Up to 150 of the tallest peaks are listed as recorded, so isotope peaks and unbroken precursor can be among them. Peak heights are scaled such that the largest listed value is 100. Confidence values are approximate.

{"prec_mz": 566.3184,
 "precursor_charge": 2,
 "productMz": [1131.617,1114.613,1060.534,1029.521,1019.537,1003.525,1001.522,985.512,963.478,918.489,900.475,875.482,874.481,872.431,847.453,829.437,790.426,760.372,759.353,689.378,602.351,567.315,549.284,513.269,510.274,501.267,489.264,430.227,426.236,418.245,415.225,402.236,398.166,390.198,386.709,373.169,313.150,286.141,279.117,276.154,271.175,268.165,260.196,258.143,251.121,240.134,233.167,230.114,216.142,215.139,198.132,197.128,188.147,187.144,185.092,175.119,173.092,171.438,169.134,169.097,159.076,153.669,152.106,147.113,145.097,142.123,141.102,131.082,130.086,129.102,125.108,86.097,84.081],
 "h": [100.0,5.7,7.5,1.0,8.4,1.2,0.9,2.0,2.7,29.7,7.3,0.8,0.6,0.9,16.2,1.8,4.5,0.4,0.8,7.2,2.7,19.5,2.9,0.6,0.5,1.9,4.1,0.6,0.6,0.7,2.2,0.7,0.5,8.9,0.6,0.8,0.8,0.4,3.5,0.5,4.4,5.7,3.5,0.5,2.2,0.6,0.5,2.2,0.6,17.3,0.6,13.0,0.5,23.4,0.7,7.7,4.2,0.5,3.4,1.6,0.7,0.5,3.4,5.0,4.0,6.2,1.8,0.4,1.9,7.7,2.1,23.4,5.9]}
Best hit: KTS(+27.99)EAVDILK
Probability correct: 20%
Alternative assignments: KT(+27.99)SEAVDILK, 15%; KAIAETEELK, 5%
Observed mass: 1130.622 Da
Interpreted peaks, assuming the first:
84.081 imm(K-NH3)
86.097 imm(L/I)
129.102 y1-H2O+
130.086 y1-NH3+
147.113 y1+
260.196 y2+
759.353 b7+
872.431 b8+
985.512 b9+
1003.525 y9+

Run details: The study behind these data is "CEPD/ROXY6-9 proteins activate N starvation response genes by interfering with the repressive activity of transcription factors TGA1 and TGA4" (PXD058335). Sampled organism(s): Arabidopsis thaliana. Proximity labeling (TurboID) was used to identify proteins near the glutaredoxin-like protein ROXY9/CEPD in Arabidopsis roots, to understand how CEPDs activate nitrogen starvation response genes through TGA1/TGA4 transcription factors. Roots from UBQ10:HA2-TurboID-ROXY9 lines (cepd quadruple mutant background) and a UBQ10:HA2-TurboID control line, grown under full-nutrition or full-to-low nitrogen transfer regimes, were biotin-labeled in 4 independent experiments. Sample details: strain: Col-0; material: root; treatment: biotin 150 µM, 1 h; extract: streptavidin pull-down of biotinylated proteins. Digestion of the proteins employed trypsin. Acquisition was done on Q Exactive HF. Note that fragments of known charge are reported as if singly charged.